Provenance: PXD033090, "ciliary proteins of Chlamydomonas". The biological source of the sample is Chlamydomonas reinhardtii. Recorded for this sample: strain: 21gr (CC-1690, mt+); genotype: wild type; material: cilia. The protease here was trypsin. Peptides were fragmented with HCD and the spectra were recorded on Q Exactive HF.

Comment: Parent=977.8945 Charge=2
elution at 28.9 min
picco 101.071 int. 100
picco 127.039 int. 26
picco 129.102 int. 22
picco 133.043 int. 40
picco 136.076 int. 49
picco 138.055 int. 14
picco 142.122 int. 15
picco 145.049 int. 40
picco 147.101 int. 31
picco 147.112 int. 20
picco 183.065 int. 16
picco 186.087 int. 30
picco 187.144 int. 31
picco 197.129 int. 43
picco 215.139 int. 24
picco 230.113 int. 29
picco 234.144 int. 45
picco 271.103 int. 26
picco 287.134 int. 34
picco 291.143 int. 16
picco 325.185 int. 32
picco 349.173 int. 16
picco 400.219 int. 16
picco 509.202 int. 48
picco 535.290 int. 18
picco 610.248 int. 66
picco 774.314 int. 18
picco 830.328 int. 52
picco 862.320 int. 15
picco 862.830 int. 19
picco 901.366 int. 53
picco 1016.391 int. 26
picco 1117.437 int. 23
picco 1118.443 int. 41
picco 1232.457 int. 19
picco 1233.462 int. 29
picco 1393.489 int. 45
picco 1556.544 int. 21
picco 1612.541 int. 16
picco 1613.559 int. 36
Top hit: LTQGYC[+57.0215]DTDAGYTC[+57.0215]DSK [0.99]
Modifications: carbamidomethylation on C6 and carbamidomethylation on C14
Chemical formula: C79H119N21O33S2
Theoretical neutral mass: 1953.7721 Da
Mass error: +1.2 ppm
Explained intensity: 68%
Bond coverage: 12 of 16
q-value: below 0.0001
Protein's organism: Chlamydomonas reinhardtii
Explained peaks:
147.112 → y1
234.144 → y2
349.173 → y3
509.202 → y4
610.248 → y5
830.328 → y7
901.366 → y8
1016.391 → y9
1117.437 → y10
1232.457 → y11
215.139 → b2
400.219 → b4
129.102 → y1-H2O
862.320 → y15-NH3(2+)
197.129 → b2-H2O
325.185 → b3-H2O
187.144 → a2
186.087 → internal QG
230.113 → internal TQ
287.134 → internal TQG
101.071 → immonium Q
133.043 → immonium C(cam)
136.076 → immonium Y
1233.462 → y11 13C